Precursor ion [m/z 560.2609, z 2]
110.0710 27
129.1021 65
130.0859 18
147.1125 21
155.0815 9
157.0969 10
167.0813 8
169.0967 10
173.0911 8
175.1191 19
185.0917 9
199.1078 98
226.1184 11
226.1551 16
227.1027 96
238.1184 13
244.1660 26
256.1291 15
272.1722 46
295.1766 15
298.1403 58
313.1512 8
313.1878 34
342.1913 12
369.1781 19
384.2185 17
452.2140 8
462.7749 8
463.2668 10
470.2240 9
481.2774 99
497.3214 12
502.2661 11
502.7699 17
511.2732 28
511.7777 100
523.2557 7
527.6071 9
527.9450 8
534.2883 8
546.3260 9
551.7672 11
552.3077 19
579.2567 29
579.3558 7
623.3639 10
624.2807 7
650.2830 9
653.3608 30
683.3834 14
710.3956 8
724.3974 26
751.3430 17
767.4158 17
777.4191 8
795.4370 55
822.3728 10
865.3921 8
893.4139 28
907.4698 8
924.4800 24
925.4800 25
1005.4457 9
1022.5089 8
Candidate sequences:
- PEAATAPAS(+79.97)PK (firm)
Intensity explained: 65%
Cleavages seen: 7 of 10
Taxon: Mus musculus
Neutral mass: 1118.507 Da
Order not shown by the fragments: P1-E2, P7-S9
Identified fragments:
147.1125,y1+
244.1660,y2+
579.2567,y5+
650.2830,y6+
751.3430,y7+
822.3728,y8+
893.4139,y9+
227.1027,b2+
298.1403,b3+
369.1781,b4+
470.2240,b5+
129.1021,y1-H2O+
130.0859,y1-NH3+
226.1551,y2-H2O+
313.1878,y3-H3PO4+
384.2185,y4-H3PO4+
481.2774,y5-H3PO4+
552.3077,y6-H3PO4+
653.3608,y7-H3PO4+
724.3974,y8-H3PO4+
795.4370,y9-H3PO4+
924.4800,y10-H3PO4+
452.2140,b5-H2O+
523.2557,b6-H2O+
199.1078,a2+
511.2732,p-H3PO4++
155.0815,int. AT-H2O
169.0967,int. AP
173.0911,int. AT
925.4800,y10-H3PO4+ isotope

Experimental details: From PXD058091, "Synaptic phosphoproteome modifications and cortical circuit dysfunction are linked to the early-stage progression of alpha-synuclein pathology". The biological source of the sample is Mus musculus. Sample conditions: strain: C57; material: sensorimotor cortex homogenate; treatment: monomeric alpha-synuclein (control); time: 3 months post-injection; extract: phosphopeptide enrichment (PolyMAC). Protease used: trypsin. Fragmentation by HCD; spectra measured on Orbitrap Fusion Lumos.